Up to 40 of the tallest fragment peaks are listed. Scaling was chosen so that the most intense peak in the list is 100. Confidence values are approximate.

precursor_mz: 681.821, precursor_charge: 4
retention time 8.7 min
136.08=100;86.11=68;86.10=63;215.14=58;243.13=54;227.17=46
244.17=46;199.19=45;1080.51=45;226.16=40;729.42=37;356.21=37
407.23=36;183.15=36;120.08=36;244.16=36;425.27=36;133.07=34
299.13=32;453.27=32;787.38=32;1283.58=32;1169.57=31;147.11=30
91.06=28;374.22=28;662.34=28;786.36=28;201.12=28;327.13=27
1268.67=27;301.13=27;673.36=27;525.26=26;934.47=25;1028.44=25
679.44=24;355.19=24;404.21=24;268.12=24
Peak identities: 147.11 y1 +K | 407.23 y3 +YP | 1080.51 y8 | 227.17 b2 +IL | 356.21 b3 +E | 679.44 b6 +LPI | 226.16 y2-18 | 453.27 int. LELP | 86.10 immonium L/I | 120.08 immonium F | 136.08 immonium Y
Ranked matches:
1. ILELPIYYNC[+57.0215]YSDFFNQHYPK | 90%
PTMs: carbamidomethylation on C10 | Explained intensity: 33% | Bond coverage: 6 of 20 | Stretches of unproven order: L4-I6, Y7-D13, F14-H18, Y19-P20

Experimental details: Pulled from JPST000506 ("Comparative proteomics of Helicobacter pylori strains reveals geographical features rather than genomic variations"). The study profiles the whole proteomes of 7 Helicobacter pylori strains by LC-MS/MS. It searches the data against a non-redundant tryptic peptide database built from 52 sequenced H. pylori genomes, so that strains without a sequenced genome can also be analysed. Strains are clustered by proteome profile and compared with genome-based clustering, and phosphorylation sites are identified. Proteolysis was carried out with trypsin.